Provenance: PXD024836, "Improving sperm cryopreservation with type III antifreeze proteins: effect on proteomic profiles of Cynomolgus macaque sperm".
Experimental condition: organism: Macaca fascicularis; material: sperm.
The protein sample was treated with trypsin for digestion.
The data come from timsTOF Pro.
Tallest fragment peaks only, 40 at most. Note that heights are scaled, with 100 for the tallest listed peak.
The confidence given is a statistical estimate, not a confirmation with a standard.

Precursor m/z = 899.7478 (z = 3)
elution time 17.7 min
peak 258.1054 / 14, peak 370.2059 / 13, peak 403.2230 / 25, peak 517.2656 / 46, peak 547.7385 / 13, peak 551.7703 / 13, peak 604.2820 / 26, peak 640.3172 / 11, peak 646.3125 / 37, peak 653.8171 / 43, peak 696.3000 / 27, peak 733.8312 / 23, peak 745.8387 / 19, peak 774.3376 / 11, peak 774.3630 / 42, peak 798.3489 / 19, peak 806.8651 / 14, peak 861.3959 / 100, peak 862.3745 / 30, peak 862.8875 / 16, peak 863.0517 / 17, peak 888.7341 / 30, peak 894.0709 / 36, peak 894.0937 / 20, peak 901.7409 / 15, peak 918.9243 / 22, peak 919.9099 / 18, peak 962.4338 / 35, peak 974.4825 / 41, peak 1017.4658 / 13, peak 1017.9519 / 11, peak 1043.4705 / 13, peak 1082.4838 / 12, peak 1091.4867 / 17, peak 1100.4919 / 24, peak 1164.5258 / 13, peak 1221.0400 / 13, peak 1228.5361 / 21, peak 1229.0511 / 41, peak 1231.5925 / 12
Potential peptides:
1. LQQENEQHSLVC[Carbamidomethyl]EQLSQENQQK: 99%
Mods: carbamidomethylation on C12
Formula: C109H177N35O43S
Error: -9.1 ppm
Intensity explained: 75%
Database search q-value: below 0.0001
Precursor neutral mass: 2696.222 Da
Order taken from the database: L1-Q2, E4-S9, Q20-K22
Labelled peaks:
peak 258.1054 / 14 internal-QE, peak 370.2059 / 13 b_3, peak 403.2230 / 25 y_3, peak 517.2656 / 46 y_4, peak 547.7385 / 13 b_9^2, peak 551.7703 / 13 y_9^2, peak 604.2820 / 26 b_10^2, peak 640.3172 / 11 ?, peak 646.3125 / 37 y_5, peak 653.8171 / 43 b_11^2, peak 696.3000 / 27 y_11^2, peak 733.8312 / 23 b_12^2, peak 745.8387 / 19 y_12^2, peak 774.3376 / 11 ?, peak 774.3630 / 42 y_6, peak 798.3489 / 19 b_13^2, peak 806.8651 / 14 ?, peak 861.3959 / 100 y_7, peak 862.3745 / 30 b_14^2, peak 862.8875 / 16 ?, peak 863.0517 / 17 ?, peak 888.7341 / 30 ?, peak 894.0709 / 36 precursor-NH3^3, peak 894.0937 / 20 ?, peak 901.7409 / 15 ?, peak 918.9243 / 22 b_15^2, peak 919.9099 / 18 ?, peak 962.4338 / 35 b_16^2, peak 974.4825 / 41 y_8, peak 1017.4658 / 13 b_17-H2O^2, peak 1017.9519 / 11 b_17-NH3^2, peak 1043.4705 / 13 ?, peak 1082.4838 / 12 b_18-NH3^2, peak 1091.4867 / 17 y_18-NH3^2, peak 1100.4919 / 24 ?, peak 1164.5258 / 13 y_19^2, peak 1221.0400 / 13 ?, peak 1228.5361 / 21 y_20^2, peak 1229.0511 / 41 ?, peak 1231.5925 / 12 y_10